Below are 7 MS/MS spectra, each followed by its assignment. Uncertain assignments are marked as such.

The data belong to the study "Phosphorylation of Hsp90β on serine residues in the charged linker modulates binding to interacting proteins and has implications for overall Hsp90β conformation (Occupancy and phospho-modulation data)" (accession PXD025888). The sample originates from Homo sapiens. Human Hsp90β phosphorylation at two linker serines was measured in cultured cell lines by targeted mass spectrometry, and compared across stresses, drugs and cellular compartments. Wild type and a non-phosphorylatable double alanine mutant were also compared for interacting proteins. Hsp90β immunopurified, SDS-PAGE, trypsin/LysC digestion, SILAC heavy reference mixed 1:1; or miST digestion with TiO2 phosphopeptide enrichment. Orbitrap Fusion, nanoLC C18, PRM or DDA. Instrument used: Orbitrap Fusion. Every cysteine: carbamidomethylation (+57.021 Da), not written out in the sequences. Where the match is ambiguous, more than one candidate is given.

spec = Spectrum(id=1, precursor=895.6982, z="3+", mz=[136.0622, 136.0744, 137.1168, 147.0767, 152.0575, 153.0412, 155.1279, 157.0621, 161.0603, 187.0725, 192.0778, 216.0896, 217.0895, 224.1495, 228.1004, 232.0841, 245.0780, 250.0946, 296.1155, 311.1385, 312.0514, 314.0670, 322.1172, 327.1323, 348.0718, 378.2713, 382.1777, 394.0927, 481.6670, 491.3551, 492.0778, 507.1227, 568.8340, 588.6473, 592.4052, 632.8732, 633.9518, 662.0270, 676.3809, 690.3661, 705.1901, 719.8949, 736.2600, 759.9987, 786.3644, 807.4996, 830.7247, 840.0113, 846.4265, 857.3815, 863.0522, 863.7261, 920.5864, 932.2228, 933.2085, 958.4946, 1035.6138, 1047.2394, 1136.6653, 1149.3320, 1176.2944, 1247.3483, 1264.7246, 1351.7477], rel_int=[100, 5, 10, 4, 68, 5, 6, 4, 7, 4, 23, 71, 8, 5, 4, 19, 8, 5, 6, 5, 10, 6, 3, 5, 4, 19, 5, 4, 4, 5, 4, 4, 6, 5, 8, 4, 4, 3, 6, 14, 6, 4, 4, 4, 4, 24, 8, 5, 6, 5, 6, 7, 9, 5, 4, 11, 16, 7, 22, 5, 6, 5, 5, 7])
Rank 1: DS[+79.9663]HSS[+79.9663]EEDEASSQTDLSQTISK[+8.0142]K[+8.0142], probability 45% or DSHS[+79.9663]S[+79.9663]EEDEASSQTDLSQTISK[+8.0142]K[+8.0142], probability 35% or DS[+79.9663]HS[+79.9663]SEEDEASSQTDLSQTISK[+8.0142]K[+8.0142], probability 15%
Precursor neutral mass: 2684.073 Da
What each peak is for the first candidate: 807.4996: y7, 1136.6653: y10, 378.2713: y3, 1035.6138: y9, 137.1168: y1-H2O, 920.5864: y8, 592.4052: y5, 1351.7477: y12, 1047.2394: b8, 863.0522: precursor-H3PO4^3+, 1176.2944: b9, 676.3809: y12^2+, 705.1901: b6-H3PO4, 568.8340: y10^2+, 155.1279: y1, 1264.7246: y11, 932.2228: b7, 1247.3483: b10, 491.3551: y4, 588.6473: b9^2+, 1149.3320: b10-H3PO4, 632.8732: y11^2+, 719.8949: y13^2+, 507.1227: b4, 322.1172: b3-H3PO4

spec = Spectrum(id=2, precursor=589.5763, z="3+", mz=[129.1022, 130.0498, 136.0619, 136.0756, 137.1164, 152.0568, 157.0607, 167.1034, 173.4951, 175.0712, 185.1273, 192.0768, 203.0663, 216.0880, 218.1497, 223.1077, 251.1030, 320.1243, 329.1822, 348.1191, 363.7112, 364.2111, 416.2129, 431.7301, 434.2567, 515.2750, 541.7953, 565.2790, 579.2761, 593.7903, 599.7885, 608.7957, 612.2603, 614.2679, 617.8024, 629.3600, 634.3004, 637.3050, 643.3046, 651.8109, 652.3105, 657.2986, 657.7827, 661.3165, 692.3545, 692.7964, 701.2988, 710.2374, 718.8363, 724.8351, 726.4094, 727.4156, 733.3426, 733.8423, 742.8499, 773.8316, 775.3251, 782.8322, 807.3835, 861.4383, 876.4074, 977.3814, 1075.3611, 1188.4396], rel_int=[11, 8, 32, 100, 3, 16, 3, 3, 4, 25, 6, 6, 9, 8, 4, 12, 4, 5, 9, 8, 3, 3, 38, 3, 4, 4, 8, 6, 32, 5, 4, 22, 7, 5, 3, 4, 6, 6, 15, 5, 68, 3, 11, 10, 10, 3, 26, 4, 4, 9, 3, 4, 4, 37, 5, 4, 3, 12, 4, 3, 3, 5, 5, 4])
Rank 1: DSYSSS[+79.9663]R[+10.0083]SDLYSSGR[+10.0083], probability 60% or DSYSSSR[+10.0083]S[+79.9663]DLYSSGR[+10.0083], probability 40%
Precursor neutral mass: 1765.707 Da
What each peak is for the first candidate: 136.0756: imm. Y, 652.3105: y12-H3PO4^2+, 416.2129: y4, 733.8423: y13-H3PO4^2+, 579.2761: y5, 701.2988: y12^2+, 175.0712: a2, 608.7957: y11-H3PO4^2+, 223.1077: internal-SY-CO, 782.8322: y13^2+, 657.7827: y11^2+, 692.3545: y6, 329.1822: y3, 203.0663: b2, 348.1191: b3-H2O, 185.1273: y1, 565.2790: y10-H3PO4^2+, 977.3814: b9-H3PO4, 1075.3611: b9, 614.2679: y10^2+, 251.1030: internal-SY, 807.3835: y7, 773.8316: y13-H2O^2+, 1188.4396: b10, 775.3251: b7-H3PO4, 876.4074: y8-H2O

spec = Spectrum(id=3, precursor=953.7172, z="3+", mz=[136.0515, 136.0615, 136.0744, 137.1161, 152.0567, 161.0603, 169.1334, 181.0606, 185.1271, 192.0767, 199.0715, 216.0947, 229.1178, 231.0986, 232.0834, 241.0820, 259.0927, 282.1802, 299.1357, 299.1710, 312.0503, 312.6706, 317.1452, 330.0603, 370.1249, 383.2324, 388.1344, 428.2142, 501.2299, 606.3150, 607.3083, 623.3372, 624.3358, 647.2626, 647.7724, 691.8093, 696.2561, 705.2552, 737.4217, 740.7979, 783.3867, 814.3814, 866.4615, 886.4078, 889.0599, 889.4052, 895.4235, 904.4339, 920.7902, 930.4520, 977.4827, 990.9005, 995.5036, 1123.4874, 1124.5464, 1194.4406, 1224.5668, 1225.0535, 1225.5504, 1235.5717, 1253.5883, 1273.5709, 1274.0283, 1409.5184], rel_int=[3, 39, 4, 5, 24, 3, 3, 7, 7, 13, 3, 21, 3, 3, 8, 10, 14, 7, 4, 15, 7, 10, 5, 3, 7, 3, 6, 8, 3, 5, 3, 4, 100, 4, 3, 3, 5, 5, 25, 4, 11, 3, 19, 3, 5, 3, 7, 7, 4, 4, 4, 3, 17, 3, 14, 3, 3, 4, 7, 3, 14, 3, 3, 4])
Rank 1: SQTTTER[+10.0083]DS[+79.9663]DT[+79.9663]DVEEEELPVENR[+10.0083], probability 50% or SQTT[+79.9663]TER[+10.0083]DS[+79.9663]DTDVEEEELPVENR[+10.0083], probability 15% or SQTTT[+79.9663]ER[+10.0083]DS[+79.9663]DTDVEEEELPVENR[+10.0083], probability 15% or SQTT[+79.9663]TER[+10.0083]DSDT[+79.9663]DVEEEELPVENR[+10.0083], probability 5%
Precursor neutral mass: 2858.130 Da
What each peak is for the first candidate: 624.3358: y5, 737.4217: y6, 216.0947: b2, 866.4615: y7, 995.5036: y8, 299.1710: y2, 1124.5464: y9, 1253.5883: y10, 259.0927: internal-EE, 312.6706: y5^2+, 241.0820: internal-EE-H2O, 428.2142: y3, 185.1271: y1, 370.1249: internal-EEE-H2O, 388.1344: internal-EEE, 705.2552: b12-H3PO4^2+, 317.1452: b3, 299.1357: b3-H2O, 1409.5184: b12-H3PO4, 977.4827: y8-H2O, 607.3083: y5-NH3, 229.1178: internal-VE, 199.0715: b2-NH3, 231.0986: internal-TE, 501.2299: b5-H2O, 1235.5717: y10-H2O

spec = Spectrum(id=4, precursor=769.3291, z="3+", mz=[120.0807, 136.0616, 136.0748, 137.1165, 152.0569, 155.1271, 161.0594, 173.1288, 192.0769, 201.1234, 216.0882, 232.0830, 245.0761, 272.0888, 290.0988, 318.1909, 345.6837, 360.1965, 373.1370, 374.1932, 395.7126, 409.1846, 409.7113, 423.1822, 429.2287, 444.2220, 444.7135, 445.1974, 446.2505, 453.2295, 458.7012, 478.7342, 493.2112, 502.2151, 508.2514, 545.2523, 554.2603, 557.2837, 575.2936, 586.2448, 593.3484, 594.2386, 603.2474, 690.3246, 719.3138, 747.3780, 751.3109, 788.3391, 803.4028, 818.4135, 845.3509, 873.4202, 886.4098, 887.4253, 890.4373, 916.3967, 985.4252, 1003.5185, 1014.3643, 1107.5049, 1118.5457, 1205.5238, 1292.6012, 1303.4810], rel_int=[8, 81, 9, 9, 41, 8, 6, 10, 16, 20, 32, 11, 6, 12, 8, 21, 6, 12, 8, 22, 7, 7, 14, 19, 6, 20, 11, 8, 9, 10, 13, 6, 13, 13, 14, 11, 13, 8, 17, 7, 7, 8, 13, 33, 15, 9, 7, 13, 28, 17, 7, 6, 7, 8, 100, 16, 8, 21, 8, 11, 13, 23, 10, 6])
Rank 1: R[+10.0083]TGS[+79.9663]NIS[+79.9663]GASSDISLDEQYK[+8.0142], probability 85% or R[+10.0083]T[+79.9663]GSNIS[+79.9663]GASSDISLDEQYK[+8.0142], probability 15%
Modified residues: a heavy SILAC label on R1, phosphorylation on S4, phosphorylation on S7 and a heavy SILAC label on K20
Share of listed intensity explained: 52%
Cleavages seen: 11 of 19
Precursor neutral mass: 2304.965 Da
What each peak is for the first candidate: 890.4373: y7, 690.3246: y5, 803.4028: y6, 1003.5185: y8, 318.1909: y2, 201.1234: internal-IS, 423.1822: b8-H3PO4^2+, 575.2936: y4, 916.3967: b9-H3PO4, 719.3138: b6, 508.2514: b5-H3PO4, 502.2151: b10-H3PO4^2+, 603.2474: b12-H3PO4^2+, 1118.5457: y9, 458.7012: b9-H3PO4^2+, 788.3391: b7-H3PO4, 272.0888: internal-SSD-H2O, 173.1288: internal-IS-CO, 1292.6012: y11, 446.2505: y3, 136.0748: imm. Y, 137.1165: y1-H2O, 155.1271: y1, 290.0988: internal-SSD, 373.1370: internal-DEQ, 1014.3643: b9, 445.1974: internal-SLDE, 557.2837: y4-H2O, 845.3509: b8-H3PO4, 429.2287: y3-NH3, 245.0761: internal-DE, 873.4202: y7-NH3

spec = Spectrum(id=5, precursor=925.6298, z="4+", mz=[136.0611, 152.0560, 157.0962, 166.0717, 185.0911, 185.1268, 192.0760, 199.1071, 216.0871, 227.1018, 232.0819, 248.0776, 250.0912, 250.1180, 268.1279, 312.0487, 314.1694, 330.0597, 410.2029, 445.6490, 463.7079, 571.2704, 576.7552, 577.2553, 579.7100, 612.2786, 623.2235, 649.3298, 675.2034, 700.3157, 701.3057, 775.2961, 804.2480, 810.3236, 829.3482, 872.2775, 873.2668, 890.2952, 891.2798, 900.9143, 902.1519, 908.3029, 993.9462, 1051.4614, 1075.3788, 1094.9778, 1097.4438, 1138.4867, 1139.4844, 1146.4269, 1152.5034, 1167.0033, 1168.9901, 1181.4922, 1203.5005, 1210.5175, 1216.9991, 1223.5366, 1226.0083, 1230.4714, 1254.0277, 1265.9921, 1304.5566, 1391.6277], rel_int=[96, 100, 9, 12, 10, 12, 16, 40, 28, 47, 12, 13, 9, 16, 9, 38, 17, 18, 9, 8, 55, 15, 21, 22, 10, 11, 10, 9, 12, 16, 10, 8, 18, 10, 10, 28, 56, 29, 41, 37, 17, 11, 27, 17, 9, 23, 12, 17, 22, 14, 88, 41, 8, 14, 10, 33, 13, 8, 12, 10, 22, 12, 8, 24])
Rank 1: QR[+10.0083]S[+79.9663]DDESPSTSSGSSDADQR[+10.0083]DPAAPEPEEQEER[+10.0083], probability 90% or QR[+10.0083]SDDES[+79.9663]PSTSSGSSDADQR[+10.0083]DPAAPEPEEQEER[+10.0083], probability 10%
Modified residues: a heavy SILAC label on R2, phosphorylation on S3, a heavy SILAC label on R20 and a heavy SILAC label on R33
Share of listed intensity explained: 57%
Cleavages seen: 19 of 32
Precursor neutral mass: 3698.490 Da
What each peak is for the first candidate: 1152.5034: y9, 463.7079: y7^2+, 227.1018: internal-PE, 891.2798: b7-NH3, 1167.0033: y21^2+, 199.1071: internal-PE-CO, 900.9143: y15^2+, 1210.5175: y22^2+, 890.2952: b7-H2O, 993.9462: y17^2+, 1391.6277: y12, 1094.9778: y19^2+, 1254.0277: y23^2+, 577.2553: y9^2+ isotope, 576.7552: y9^2+, 804.2480: b6-NH3, 1138.4867: y20^2+, 1051.4614: y18^2+, 314.1694: y2, 700.3157: y5, 571.2704: y4, 1146.4269: b21-NH3^2+, 1265.9921: b24-NH3^2+, 185.1268: y1, 675.2034: b5-NH3, 612.2786: y10^2+, 908.3029: b7, 810.3236: b7-H3PO4, 701.3057: y18^3+, 1230.4714: b23-NH3^2+, 185.0911: internal-SP, 829.3482: y6, 410.2029: internal-DQR[+10.0083], 157.0962: internal-SP-CO, 1304.5566: y24^2+, 445.6490: b7-H2O^2+, 1223.5366: y10

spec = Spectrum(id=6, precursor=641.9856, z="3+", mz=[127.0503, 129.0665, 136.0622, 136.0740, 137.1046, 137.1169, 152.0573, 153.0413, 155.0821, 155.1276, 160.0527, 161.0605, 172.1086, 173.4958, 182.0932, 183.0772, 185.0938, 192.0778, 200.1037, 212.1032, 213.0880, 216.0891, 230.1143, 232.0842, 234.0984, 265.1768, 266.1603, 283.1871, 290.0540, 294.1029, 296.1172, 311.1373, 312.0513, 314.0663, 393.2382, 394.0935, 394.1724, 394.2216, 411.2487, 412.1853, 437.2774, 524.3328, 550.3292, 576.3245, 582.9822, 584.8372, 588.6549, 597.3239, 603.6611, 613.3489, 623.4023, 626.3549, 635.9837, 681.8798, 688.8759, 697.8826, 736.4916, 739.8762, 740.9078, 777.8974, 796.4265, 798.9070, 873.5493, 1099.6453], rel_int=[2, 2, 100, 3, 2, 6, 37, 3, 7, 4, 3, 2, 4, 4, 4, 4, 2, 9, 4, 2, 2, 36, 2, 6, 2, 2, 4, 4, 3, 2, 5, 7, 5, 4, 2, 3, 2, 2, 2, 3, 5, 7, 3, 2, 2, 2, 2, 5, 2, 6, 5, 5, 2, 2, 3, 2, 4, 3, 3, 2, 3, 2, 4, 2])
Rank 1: QAQTQTS[+79.9663]PEHLVLQQK[+8.0142], probability 98%
Modified residues: phosphorylation on S7 and a heavy SILAC label on K16
Share of listed intensity explained: 24%
Cleavages seen: 10 of 15
Precursor neutral mass: 1922.935 Da
What each peak is: 524.3328: y4, 311.1373: b3-NH3, 137.1169: y1-H2O, 623.4023: y5, 437.2774: y7^2+, 266.1603: y2-NH3, 155.1276: y1, 736.4916: y6, 200.1037: b2, 183.0772: b2-NH3, 182.0932: b2-H2O, 283.1871: y2, 172.1086: a2, 873.5493: y7, 550.3292: y9^2+, 739.8762: y12-NH3^2+, 412.1853: b4-NH3, 394.2216: y3-NH3, 584.8372: y10-H3PO4^2+, 265.1768: y2-H2O, 393.2382: y3-H2O, 411.2487: y3, 798.9070: y13^2+, 1099.6453: y9, 635.9837: precursor-H2O^3+, 576.3245: internal-PEHLV

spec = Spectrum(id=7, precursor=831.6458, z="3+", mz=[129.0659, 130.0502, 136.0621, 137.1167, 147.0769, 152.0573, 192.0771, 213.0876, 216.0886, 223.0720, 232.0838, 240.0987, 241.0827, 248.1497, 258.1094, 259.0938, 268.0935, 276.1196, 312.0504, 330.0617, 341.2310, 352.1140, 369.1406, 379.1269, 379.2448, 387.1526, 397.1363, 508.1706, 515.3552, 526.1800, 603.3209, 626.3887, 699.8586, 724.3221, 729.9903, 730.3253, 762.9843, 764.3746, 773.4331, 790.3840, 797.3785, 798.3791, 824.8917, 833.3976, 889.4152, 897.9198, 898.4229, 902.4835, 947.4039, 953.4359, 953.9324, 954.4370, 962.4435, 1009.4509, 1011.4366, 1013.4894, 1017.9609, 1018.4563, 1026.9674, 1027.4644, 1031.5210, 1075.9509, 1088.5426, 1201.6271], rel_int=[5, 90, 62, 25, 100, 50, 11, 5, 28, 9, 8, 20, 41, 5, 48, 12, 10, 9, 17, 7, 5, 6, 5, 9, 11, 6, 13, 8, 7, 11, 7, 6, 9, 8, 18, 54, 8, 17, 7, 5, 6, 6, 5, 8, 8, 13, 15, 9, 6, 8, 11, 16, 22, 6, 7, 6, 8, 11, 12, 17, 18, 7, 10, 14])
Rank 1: K[+8.0142]LEK[+8.0142]EEEEGIS[+79.9663]QES[+79.9663]S[+79.9663]EEEQ, probability 99%
Modified residues: a heavy SILAC label on K1, a heavy SILAC label on K4, phosphorylation on S11, phosphorylation on S14 and phosphorylation on S15
Share of listed intensity explained: 37%
Cleavages seen: 9 of 18
Precursor neutral mass: 2491.916 Da
What each peak is: 147.0769: y1, 130.0502: y1-NH3, 258.1094: y2-H2O, 1031.5210: b8, 764.3746: b13-H3PO4^2+, 1201.6271: b10, 259.0938: y2-NH3, 379.2448: b3, 1088.5426: b9, 276.1196: y2, 902.4835: b7, 699.8586: b12-H3PO4^2+, 773.4331: b6, 515.3552: b4, 387.1526: y3-H2O, 626.3887: b5-H2O, 129.0659: y1-H2O